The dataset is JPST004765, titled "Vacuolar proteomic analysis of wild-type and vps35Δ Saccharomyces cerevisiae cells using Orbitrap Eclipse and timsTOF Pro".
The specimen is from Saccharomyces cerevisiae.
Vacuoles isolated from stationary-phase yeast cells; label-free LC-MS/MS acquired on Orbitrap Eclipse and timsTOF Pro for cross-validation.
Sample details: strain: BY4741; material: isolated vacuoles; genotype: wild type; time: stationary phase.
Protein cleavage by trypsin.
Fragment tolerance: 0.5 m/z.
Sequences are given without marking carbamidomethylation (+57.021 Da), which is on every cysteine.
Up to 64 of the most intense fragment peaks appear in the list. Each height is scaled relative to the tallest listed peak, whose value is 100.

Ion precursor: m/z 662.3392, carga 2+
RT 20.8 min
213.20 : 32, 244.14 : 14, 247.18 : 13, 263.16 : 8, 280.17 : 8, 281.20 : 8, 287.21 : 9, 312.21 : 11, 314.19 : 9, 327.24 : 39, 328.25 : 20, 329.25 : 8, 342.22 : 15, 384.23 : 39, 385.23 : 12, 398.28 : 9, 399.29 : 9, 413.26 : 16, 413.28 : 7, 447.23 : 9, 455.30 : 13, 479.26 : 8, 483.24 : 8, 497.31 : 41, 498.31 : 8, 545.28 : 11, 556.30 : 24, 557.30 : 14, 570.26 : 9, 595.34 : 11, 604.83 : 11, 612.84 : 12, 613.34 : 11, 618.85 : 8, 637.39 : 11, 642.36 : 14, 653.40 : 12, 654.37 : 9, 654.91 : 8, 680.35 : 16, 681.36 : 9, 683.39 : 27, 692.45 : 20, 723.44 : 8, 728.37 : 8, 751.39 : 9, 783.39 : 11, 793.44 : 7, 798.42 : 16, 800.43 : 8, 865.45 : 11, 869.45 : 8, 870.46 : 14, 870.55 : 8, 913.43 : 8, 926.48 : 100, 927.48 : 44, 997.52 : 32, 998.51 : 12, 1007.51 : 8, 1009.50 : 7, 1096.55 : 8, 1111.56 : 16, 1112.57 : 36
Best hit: VINAGADWLHID - almost certain, 99%
Modifications: none; Chemical formula: C60H90N16O18; Mass error: +1.5 ppm; Bonds covered: 10 of 11; Protein: Ribulose-phosphate 3-epimerase (RPE1, P46969); Organism: Saccharomyces cerevisiae
Peaks accounted for:
- b2, 213.20
- y2, 247.18
- b3, 327.24
- y3, 384.23
- y3 isotope, 385.23
- b4, 398.28
- b5, 455.30
- y4-H2O, 479.26
- y4, 497.31
- y10++, 556.30
- y11++, 612.84
- parent-H2O++, 653.40
- y5, 683.39
- y6, 798.42
- y7, 869.45
- y8, 926.48
- y8 isotope, 927.48
- y9, 997.52
- y9 isotope, 998.51
- y10, 1111.56